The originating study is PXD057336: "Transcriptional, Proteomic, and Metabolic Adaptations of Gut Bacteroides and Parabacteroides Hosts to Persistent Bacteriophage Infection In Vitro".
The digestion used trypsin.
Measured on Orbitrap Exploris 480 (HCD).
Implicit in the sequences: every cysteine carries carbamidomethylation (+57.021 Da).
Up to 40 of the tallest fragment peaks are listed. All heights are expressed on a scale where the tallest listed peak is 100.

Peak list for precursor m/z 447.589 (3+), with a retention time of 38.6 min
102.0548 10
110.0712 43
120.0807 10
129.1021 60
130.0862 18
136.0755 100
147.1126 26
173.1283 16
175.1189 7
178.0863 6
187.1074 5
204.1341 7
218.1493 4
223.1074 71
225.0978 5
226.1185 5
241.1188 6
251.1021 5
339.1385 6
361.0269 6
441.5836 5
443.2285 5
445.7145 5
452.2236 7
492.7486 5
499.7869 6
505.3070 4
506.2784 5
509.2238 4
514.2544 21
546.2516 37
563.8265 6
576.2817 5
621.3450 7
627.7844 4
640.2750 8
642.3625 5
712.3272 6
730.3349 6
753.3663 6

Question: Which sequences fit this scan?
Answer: VDKSGIVHTSIGK, very strong

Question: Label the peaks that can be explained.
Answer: 110.0712 imm(H), 129.1021 y1-H2O, 130.0862 y1-NH3, 147.1126 y1, 187.1074 a2, 204.1341 y2, 441.5836 p-H2O^3+, 499.7869 y10^2+, 505.3070 y5, 563.8265 y11^2+, 621.3450 y12^2+, 642.3625 y6

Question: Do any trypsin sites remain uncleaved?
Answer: 1 found, after K3.

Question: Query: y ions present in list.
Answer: y1, y2, y5, y6, y10, y11 and y12.